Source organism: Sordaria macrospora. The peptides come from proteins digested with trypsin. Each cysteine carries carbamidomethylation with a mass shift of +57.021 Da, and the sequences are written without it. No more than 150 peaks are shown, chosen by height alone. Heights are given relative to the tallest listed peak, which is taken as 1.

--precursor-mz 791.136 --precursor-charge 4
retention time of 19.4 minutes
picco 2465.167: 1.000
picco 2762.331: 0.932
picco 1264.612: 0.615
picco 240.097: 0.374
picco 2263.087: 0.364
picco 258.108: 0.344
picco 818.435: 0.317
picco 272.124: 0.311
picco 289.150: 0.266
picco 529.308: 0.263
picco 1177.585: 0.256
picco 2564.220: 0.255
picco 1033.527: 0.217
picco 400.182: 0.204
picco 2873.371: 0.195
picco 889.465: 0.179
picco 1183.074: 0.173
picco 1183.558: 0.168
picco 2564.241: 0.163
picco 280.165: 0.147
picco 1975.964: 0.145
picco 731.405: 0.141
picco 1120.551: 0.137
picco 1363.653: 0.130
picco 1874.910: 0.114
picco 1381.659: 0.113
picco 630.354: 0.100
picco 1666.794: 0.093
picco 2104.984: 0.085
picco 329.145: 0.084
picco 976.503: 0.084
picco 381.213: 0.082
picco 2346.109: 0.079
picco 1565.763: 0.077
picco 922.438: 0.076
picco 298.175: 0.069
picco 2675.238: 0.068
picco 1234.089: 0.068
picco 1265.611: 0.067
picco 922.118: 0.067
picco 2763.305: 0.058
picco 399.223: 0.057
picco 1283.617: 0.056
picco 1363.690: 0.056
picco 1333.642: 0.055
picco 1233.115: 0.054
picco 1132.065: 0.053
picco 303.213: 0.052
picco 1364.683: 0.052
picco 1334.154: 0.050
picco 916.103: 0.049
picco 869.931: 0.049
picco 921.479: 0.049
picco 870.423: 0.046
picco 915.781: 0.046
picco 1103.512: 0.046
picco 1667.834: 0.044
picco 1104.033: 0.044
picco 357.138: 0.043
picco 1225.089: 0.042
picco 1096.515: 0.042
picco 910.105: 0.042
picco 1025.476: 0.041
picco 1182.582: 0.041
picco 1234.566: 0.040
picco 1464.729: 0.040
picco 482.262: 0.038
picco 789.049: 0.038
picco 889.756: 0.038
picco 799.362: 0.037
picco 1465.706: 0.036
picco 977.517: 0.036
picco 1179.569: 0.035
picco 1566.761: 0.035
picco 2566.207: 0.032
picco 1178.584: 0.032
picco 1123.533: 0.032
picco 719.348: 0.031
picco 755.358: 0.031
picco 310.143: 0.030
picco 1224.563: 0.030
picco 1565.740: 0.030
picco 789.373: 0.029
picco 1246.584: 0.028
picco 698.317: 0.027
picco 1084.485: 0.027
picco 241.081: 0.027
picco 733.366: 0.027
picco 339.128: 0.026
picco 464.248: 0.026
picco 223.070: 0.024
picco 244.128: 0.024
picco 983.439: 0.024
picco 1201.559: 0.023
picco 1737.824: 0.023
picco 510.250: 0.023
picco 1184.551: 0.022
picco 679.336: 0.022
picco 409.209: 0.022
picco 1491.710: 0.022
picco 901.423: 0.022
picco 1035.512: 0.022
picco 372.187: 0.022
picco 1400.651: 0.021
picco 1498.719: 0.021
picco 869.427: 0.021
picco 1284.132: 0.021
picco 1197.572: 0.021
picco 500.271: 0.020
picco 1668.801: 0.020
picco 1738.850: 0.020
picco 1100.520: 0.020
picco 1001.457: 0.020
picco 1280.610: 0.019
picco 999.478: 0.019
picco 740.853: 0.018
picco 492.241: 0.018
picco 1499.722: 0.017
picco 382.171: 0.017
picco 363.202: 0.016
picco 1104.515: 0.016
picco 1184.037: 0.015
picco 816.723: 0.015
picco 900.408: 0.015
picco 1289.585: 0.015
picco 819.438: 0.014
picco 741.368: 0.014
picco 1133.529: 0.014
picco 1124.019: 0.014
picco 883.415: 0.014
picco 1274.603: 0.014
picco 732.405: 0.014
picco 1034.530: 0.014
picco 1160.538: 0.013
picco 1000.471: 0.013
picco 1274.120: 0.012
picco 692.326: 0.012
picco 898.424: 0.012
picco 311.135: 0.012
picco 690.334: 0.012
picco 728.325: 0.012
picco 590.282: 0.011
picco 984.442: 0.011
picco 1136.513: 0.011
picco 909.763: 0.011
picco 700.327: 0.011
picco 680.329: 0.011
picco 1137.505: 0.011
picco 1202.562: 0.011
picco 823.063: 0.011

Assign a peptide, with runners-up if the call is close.
AAEQPTVTTGTETHATTTVSGSGSASTTPERK
How sure: near certain

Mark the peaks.
ion	m/z
y2	303.213
y4	529.308
y5	630.354
y6	731.405
y7	818.435
y8	889.465
y9	976.503
y10	1033.527
y11	1120.551
y12	1177.585
y13	1264.612
y14	1363.690
y15	1464.729
y16	1565.763
y17	1666.794
y18	1737.824
y18++	869.427
y19	1874.910
y20	1975.964
y21	2104.984
y22++	1103.512
y23	2263.087
y24++	1182.582
y25	2465.167
y26	2564.241
y28	2762.331
y28++	1381.659
b3	272.124
b4	400.182
y12-NH3	1160.538
y13-H2O	1246.584
y23-NH3++	1123.533
y24-H2O	2346.109
y25-NH3++	1224.563
y26-NH3++	1274.120
y29-NH3	2873.371
b4-H2O	382.171
b7-H2O	679.336
b7-NH3	680.329
b23-H2O++	1084.485
a3	244.128
a4	372.187
int EQ-H2O	240.097
int EQ	258.108
int PTV-H2O	280.165
int PTV	298.175
int AEQ-H2O	311.135
int AEQ	329.145
int PTVT	399.223
int PTVTT	500.271
y6 M+1	732.405
y7 M+1	819.438
y10 M+1	1034.530
y12 M+1	1178.584
y13 M+1	1265.611
y14 M+1	1364.683
y16 M+1	1566.761